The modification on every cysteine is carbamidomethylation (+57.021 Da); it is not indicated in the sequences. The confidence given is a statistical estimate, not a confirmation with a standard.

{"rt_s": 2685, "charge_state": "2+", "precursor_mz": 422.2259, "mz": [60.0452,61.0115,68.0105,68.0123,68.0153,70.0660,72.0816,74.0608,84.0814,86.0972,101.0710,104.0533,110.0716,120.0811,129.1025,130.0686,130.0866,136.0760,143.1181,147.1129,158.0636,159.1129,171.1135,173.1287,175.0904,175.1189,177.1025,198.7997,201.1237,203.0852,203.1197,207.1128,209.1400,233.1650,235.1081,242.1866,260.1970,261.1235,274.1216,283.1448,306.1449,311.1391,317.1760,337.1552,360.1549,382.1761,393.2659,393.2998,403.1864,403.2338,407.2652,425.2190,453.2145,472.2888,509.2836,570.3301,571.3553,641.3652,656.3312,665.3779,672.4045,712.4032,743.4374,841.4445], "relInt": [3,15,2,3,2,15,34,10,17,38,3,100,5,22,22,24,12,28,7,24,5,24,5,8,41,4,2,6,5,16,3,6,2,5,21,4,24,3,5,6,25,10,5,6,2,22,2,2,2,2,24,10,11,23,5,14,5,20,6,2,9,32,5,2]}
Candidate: MAAYFLK (near certain)
Calculated mass: 842.4360 Da
Share of listed intensity explained: 66%
Backbone bonds with an ion: 6 of 6
Protein: Beta-glucuronidase (uidA, A0AAE6IRN6)
Stretches of unproven order: none
Matched peaks: y1 at 147.1129, y2 at 260.1970, y3 at 407.2652, y4 at 570.3301, y5 at 641.3652, y6 at 712.4032, b2 at 203.0852, b3 at 274.1216, y1-18 at 129.1025, y1-17 at 130.0866, y2-18 at 242.1866, a2 at 175.0904, internal AY-28 at 207.1128, internal AY at 235.1081, internal YF-28 at 283.1448, internal AAY at 306.1449, internal YF at 311.1391, internal AYF at 382.1761, internal AAYF at 453.2145, K-17 immonium at 84.0814, L/I immonium at 86.0972, M immonium at 104.0533, F immonium at 120.0811, Y immonium at 136.0760

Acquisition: Conditions of this sample: organism: Treponema phagedenis; material: cell pellet. Peptides were produced with trypsin as the protease. Spectra from Q Exactive.